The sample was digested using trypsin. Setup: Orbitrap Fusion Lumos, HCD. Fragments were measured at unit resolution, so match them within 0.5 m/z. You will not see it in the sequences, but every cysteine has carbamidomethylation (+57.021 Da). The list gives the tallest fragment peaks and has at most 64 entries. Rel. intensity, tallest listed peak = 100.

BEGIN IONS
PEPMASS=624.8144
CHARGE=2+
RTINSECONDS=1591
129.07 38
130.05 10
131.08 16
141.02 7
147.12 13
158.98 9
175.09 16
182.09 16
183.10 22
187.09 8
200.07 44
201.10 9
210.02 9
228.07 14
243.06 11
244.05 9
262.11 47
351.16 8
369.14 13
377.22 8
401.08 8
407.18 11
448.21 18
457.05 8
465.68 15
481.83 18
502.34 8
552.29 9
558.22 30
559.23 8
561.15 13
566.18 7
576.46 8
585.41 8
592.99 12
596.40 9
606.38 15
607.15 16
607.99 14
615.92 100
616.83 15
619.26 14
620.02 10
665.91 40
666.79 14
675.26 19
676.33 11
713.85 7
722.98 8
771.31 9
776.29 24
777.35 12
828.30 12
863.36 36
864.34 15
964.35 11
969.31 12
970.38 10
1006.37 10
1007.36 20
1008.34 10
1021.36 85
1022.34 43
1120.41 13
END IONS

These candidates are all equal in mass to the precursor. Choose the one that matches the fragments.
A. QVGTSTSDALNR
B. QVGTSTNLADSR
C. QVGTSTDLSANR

B, i.e. QVGTSTNLADSR. Matches among the b and y ions: 9 for A, 12 for B and 9 for C.

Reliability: 0.99
Ion assignments: 175.09 y1, 200.07 a2, 210.02 b2-H2O, 228.07 b2, 262.11 y2, 369.14 b4-NH3, 377.22 y3, 448.21 y4, 561.15 y5, 615.92 precursor-H2O 2+, 675.26 y6, 676.33 y6 isotope, 776.29 y7, 777.35 y7 isotope, 863.36 y8, 864.34 y8 isotope, 964.35 y9, 969.31 b10-H2O, 1021.36 y10, 1022.34 y10 isotope, 1120.41 y11